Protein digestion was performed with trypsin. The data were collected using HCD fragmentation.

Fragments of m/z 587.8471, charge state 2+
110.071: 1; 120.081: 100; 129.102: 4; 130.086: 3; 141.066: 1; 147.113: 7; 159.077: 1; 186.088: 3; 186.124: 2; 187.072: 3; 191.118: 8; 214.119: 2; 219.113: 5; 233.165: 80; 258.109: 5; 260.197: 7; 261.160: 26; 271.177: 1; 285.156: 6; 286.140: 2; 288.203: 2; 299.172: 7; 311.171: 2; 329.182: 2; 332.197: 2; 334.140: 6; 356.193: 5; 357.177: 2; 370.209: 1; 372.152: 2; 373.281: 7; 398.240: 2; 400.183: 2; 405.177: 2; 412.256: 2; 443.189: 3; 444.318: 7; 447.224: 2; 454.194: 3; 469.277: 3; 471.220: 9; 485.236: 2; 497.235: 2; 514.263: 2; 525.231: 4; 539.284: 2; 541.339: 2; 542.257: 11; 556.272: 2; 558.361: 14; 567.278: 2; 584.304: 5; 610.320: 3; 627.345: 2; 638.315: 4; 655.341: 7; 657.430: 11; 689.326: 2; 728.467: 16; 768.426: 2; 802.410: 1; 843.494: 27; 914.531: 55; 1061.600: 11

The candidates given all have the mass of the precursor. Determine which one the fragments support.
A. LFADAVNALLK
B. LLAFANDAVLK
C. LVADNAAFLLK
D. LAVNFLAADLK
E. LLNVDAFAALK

The peptide is LFADAVNALLK (A). Count the b and y ions that match: 14 for A, 3 for B, 7 for C, 4 for D and 3 for E.

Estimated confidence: very high
Marked peaks: 147.113 [y1] | 260.197 [y2] | 373.281 [y3] | 444.318 [y4] | 558.361 [y5] | 657.430 [y6] | 728.467 [y7] | 843.494 [y8] | 914.531 [y9] | 1061.600 [y10] | 261.160 [b2] | 332.197 [b3] | 447.224 [b4] | 802.410 [b8] | 129.102 [y1-H2O] | 130.086 [y1-NH3] | 541.339 [y5-NH3] | 233.165 [a2] | 159.077 [internal AD-CO] | 186.088 [internal NA] | 186.124 [internal VN-CO] | 187.072 [internal AD] | 191.118 [internal FA-CO] | 214.119 [internal VN] | 219.113 [internal FA] | 258.109 [internal ADA] | 285.156 [internal AVN] | 286.140 [internal DAV] | 299.172 [internal NAL] | 334.140 [internal FAD] | 356.193 [internal AVNA] | 357.177 [internal ADAV] | 398.240 [internal VNAL] | 400.183 [internal DAVN] | 405.177 [internal FADA] | 412.256 [internal NALL] | 120.081 [immonium F]